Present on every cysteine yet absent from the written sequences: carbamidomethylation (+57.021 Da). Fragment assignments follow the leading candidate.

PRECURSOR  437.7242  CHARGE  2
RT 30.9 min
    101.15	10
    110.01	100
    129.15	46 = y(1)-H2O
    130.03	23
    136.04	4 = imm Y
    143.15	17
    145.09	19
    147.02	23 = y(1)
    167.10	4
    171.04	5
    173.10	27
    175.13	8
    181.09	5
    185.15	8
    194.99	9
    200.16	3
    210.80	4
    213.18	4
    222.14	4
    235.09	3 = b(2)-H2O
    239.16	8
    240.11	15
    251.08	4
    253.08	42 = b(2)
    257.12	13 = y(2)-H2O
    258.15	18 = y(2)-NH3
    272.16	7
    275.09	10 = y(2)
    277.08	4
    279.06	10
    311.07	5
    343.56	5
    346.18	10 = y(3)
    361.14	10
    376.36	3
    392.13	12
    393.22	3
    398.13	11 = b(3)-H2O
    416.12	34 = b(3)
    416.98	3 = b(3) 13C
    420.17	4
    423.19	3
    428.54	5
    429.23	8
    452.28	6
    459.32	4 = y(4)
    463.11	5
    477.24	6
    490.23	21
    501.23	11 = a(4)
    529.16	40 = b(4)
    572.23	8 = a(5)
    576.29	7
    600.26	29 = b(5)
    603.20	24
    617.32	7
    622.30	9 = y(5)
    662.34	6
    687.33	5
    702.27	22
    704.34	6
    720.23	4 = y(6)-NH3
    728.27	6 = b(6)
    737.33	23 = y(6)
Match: HDYLAQK
Confidence: 0.99
Next best: none found
Modifications: none
Calculated mass: 873.4345 Da
Order taken from the database: none

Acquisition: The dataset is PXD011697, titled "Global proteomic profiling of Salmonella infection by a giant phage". Source species: Salmonella phage SPN3US. Experimental condition: material: cells; medium: M9CA medium with glucose. The peptides result from digestion with trypsin. Data were collected on Orbitrap Fusion Lumos. Low-resolution MS/MS; allow 0.5 m/z on fragment masses.